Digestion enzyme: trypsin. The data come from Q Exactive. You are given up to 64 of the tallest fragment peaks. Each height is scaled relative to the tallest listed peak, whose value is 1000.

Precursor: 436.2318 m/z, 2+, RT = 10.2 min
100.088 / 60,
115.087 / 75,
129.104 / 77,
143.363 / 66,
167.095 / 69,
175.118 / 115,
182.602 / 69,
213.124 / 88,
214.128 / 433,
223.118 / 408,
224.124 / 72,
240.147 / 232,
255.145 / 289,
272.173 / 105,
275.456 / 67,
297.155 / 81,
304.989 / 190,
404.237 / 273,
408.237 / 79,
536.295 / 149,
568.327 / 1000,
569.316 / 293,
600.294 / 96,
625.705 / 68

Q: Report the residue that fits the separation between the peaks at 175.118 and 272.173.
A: The residue matching the gap of 97.055 is proline (P), residue mass 97.053.

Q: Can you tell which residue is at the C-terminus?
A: Arginine, written R.

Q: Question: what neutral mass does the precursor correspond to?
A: Applying (m/z − 1.00728) × 2 yields 870.449 Da.

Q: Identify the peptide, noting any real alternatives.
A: M[Oxidation]RPAQPR
Probability correct: 95%

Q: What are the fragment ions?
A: y_1 = 175.118 | b_2-CH4SO = 240.147 | y_2-NH3 = 255.145 | y_2 = 272.173 | PAQ internal = 297.155 | b_4-CH4SO = 408.237 | b_5-CH4SO = 536.295 | y_5 = 568.327 | b_5 = 600.294

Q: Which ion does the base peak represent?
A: At m/z 568.327 the ion is y_5, which denotes the last 5 residues (PAQPR), charge 1+.

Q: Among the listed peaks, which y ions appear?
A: y1, y2 and y5.